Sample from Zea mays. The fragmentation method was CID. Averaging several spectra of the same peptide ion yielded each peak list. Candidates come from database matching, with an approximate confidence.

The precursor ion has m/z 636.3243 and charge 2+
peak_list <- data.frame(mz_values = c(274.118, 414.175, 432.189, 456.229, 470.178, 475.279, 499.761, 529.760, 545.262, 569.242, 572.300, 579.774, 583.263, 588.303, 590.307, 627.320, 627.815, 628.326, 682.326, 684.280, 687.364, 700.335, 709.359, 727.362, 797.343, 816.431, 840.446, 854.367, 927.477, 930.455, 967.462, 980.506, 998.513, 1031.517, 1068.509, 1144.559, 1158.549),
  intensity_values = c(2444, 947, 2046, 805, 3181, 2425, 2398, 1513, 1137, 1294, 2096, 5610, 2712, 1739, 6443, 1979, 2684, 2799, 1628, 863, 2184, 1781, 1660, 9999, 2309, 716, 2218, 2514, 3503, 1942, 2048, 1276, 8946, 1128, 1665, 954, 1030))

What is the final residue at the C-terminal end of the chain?
The residue is lysine (K).

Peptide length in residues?
12 residues in total.

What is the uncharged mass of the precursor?
Multiplying (m/z − 1.00728) by 2 gives a neutral mass of 1270.634 Da.

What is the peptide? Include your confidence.
1. LC[Carbamidomethyl]ASLHN[Deamidated]GLTGK - confident, 99%

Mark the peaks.
274.12 b(2) | 414.18 b(4)-H2O | 432.19 b(4) | 475.28 y(5) | 499.76 y(10)++ | 545.26 b(5) | 572.30 y(6)-H2O | 579.77 y(11)++ | 590.31 y(6) | 627.32 parent-H2O++ | 627.82 parent-H2O++ isotope | 628.33 parent-H2O++ 2nd isotope | 682.33 b(6) | 709.36 y(7)-H2O | 727.36 y(7) | 797.34 b(7) | 840.45 y(8) | 854.37 b(8) | 927.48 y(9) | 967.46 b(9) | 980.51 y(10)-H2O | 998.51 y(10) | 1068.51 b(10) | 1158.55 y(11)